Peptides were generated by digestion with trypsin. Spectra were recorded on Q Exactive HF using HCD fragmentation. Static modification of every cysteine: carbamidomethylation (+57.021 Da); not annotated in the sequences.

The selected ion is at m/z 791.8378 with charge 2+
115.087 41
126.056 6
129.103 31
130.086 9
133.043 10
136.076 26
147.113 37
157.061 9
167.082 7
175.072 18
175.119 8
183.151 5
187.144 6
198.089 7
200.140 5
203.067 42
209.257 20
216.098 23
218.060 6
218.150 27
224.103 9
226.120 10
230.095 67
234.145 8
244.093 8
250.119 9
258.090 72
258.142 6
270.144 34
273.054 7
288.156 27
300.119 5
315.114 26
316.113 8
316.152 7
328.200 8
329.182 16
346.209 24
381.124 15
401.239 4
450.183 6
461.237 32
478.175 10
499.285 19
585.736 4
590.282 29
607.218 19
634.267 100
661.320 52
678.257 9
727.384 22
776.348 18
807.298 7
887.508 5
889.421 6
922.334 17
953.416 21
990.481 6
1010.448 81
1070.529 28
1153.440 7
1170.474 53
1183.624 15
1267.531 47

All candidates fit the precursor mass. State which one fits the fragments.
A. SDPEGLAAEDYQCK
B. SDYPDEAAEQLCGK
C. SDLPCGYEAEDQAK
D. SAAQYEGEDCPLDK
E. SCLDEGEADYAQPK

Answer: C (SDLPCGYEAEDQAK).

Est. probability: 99%
Peak annotations: y_1-18 at 129.103, y_1-17 at 130.086, imm(C(cam)) at 133.043, imm(Y) at 136.076, y_1 at 147.113, a_2 at 175.072, y_2-18 at 200.140, b_2 at 203.067, int DQ-28 at 216.098, int CG at 218.060, y_2 at 218.150, int PC-28 at 230.095, int DQ at 244.093, int PC at 258.090, a_3 at 288.156, int PCG at 315.114, int AED at 316.113, b_3 at 316.152, y_3-18 at 328.200, y_3-17 at 329.182, y_3 at 346.209, int CGY at 381.124, y_4 at 461.237, int PCGY at 478.175, y_10^2 at 585.736, y_5 at 590.282, int PCGYE at 607.218, y_11^2 at 634.267, y_6 at 661.320, int PCGYEA at 678.257, y_8 at 953.416, y_9 at 1010.448, y_10-17 at 1153.440, y_10 at 1170.474, y_11 at 1267.531